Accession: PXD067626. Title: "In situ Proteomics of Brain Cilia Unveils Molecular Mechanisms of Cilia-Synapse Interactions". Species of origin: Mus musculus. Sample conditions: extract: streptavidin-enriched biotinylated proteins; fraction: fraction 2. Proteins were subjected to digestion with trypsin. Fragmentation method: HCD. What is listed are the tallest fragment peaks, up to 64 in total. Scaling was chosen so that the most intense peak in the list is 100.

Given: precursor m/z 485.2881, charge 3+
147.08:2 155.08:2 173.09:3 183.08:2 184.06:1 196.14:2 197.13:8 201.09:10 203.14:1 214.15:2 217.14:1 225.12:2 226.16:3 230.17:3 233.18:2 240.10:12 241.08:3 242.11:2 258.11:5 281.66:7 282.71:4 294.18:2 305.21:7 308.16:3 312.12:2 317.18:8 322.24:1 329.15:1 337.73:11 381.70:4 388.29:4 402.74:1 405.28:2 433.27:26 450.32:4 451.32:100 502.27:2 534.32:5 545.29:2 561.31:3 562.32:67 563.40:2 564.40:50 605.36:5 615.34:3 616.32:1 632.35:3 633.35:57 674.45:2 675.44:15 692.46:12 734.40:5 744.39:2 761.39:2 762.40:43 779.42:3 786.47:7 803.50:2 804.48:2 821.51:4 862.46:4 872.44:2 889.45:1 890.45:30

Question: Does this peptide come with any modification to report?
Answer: Yes, the following: a TMTpro tag on the N-terminus and a TMTpro tag on K7.

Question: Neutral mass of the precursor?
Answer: 1452.842 Da [(m/z − 1.00728) × 3].

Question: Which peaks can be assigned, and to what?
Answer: internal-EA-CO (173.09) | internal-EA-H2O (183.08) | internal-EA (201.09) | y1++ (226.16) | internal-EQ-H2O (240.10) | internal-EQ (258.11) | y2++ (282.71) | whole tag (305.21) | internal-AEQ (329.15) | y4-NH3++ (402.74) | a1 (405.28) | b1 (433.27) | y1 (451.32) | a2 (534.32) | b2-NH3 (545.29) | b2 (562.32) | y2 (564.40) | a3 (605.36) | b3-H2O (615.34) | b3-NH3 (616.32) | b3 (633.35) | y3-H2O (674.45) | y3-NH3 (675.44) | y3 (692.46) | a4 (734.40) | b4-H2O (744.39) | b4 (762.40) | y4-H2O (803.50) | y4-NH3 (804.48) | y4 (821.51) | a5 (862.46) | b5-H2O (872.44) | b5 (890.45)

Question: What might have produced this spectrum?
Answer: (tmtpro)-QEAEQLK(tmtpro)
Match probability: 99%

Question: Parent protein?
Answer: Guanine nucleotide-binding protein G(I)/G(S)/G(T) subunit beta-3 (Gnb3, Q61011), residues 9 to 15 (shared; other genes: 1).

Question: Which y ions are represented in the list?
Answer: y1, y2, y3 and y4.